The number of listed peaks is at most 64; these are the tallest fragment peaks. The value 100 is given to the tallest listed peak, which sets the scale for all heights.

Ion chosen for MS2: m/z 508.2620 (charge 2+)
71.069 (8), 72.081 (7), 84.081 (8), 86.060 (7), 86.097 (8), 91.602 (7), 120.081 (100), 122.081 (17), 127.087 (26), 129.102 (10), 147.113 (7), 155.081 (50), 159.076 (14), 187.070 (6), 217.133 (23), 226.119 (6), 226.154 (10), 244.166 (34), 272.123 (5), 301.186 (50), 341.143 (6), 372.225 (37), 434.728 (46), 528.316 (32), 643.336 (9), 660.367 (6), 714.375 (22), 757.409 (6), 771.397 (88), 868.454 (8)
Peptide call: FPGADGVAGPK (99%)
Modifications: none
Molecular formula: C46H70N12O14
Mass error: -3.9 ppm
Cleavages seen: 9 of 10
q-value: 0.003
From protein: Collagen alpha-1(I) chain (COL1A1, P02452)
Protein's organism: Homo sapiens
Precursor neutral mass: 1014.509 Da
Termini: one end was not made by the enzyme
Stretches of unproven order: G6-V7
What each peak is:
72.081	V immonium
84.081	K-NH3 immonium
120.081	F immonium
127.087	internal PG-CO
129.102	y1-H2O
147.113	y1
155.081	internal PG
159.076	internal AD-CO
187.070	internal AD
217.133	a2
226.119	internal PGA
226.154	y2-H2O
244.166	y2
272.123	internal DGV
301.186	y3
341.143	internal PGAD
372.225	y4
434.728	y10++
528.316	y6
643.336	y7
714.375	y8
771.397	y9
868.454	y10

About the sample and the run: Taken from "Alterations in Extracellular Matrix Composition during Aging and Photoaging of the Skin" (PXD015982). The sample was obtained from Homo sapiens. Cryo-milled skin was extracted step-wise into a cellular fraction (NaCl/CHAPS), a soluble ECM fraction (chaotrope) and an insoluble ECM fraction (CNBr digest). Each fraction was digested by FASP with trypsin and analysed by nanoLC C18 120-min gradient on an LTQ Orbitrap Velos with top-20 CID. Conditions of this sample: material: skin, hip; extract: insoluble ECM fraction (CNBr digest). Enzyme used for proteolysis: trypsin. What were the spectra measured on? LTQ Orbitrap Velos.